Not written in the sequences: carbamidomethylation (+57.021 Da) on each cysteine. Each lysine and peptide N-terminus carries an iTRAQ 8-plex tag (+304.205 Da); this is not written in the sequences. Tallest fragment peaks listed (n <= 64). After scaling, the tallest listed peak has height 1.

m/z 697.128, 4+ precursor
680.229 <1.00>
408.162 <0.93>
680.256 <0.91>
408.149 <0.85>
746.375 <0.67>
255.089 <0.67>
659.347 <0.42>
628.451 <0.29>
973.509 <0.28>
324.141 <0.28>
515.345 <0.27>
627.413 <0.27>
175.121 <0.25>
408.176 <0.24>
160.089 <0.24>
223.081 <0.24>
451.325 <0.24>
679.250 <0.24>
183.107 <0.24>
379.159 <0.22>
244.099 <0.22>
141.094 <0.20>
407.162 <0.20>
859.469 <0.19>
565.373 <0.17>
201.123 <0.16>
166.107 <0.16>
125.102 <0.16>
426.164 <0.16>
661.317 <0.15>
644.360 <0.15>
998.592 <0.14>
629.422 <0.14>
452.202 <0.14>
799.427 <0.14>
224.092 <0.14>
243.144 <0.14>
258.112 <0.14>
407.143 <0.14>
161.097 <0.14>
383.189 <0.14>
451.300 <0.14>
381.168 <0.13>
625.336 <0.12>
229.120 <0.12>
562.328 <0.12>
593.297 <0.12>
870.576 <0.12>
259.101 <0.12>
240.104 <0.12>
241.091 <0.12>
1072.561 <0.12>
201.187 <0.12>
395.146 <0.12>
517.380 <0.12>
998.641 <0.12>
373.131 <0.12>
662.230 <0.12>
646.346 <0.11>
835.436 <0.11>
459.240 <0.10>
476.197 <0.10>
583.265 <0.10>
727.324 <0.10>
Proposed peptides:
1. PLLIEQLMDQEVVNLSGGELQR [0.90]
Formula: C114[13C]7H205N32[15N]O39S
Monoisotopic mass: 2784.4998 Da
Matched intensity: 16%
Backbone bonds with an ion: 8 of 21
Taxon: Arachis hypogaea
Measured neutral mass: 2784.483 Da
Labelled peaks:
680.229 <1.00> ?
408.162 <0.93> ?
680.256 <0.91> ?
408.149 <0.85> ?
746.375 <0.67> y7
255.089 <0.67> ?
659.347 <0.42> y6
628.451 <0.29> ?
973.509 <0.28> y9
324.141 <0.28> ?
515.345 <0.27> b2
627.413 <0.27> ?
175.121 <0.25> y1
408.176 <0.24> ?
160.089 <0.24> ?
223.081 <0.24> ?
451.325 <0.24> ?
679.250 <0.24> ?
183.107 <0.24> ?
379.159 <0.22> ?
244.099 <0.22> ?
141.094 <0.20> ?
407.162 <0.20> ?
859.469 <0.19> y8
565.373 <0.17> ?
201.123 <0.16> ?
166.107 <0.16> ?
125.102 <0.16> ?
426.164 <0.16> ?
661.317 <0.15> ?
644.360 <0.15> ?
998.592 <0.14> ?
629.422 <0.14> ?
452.202 <0.14> ?
799.427 <0.14> ?
224.092 <0.14> ?
243.144 <0.14> ?
258.112 <0.14> ?
407.143 <0.14> ?
161.097 <0.14> ?
383.189 <0.14> ?
451.300 <0.14> ?
381.168 <0.13> ?
625.336 <0.12> ?
229.120 <0.12> ?
562.328 <0.12> ?
593.297 <0.12> ?
870.576 <0.12> b5
259.101 <0.12> ?
240.104 <0.12> ?
241.091 <0.12> ?
1072.561 <0.12> y10
201.187 <0.12> ?
395.146 <0.12> ?
517.380 <0.12> ?
998.641 <0.12> ?
373.131 <0.12> ?
662.230 <0.12> ?
646.346 <0.11> ?
835.436 <0.11> ?
459.240 <0.10> ?
476.197 <0.10> ?
583.265 <0.10> ?
727.324 <0.10> ?

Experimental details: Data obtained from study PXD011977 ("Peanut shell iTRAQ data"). The sample was obtained from Arachis hypogaea. Experimental condition: run type: fraction series; material: shell; extract: high-pH reversed-phase peptide fraction; itraq channels: mixed treatment conditions. Proteolysis: trypsin. What were the spectra measured on? TripleTOF 5600.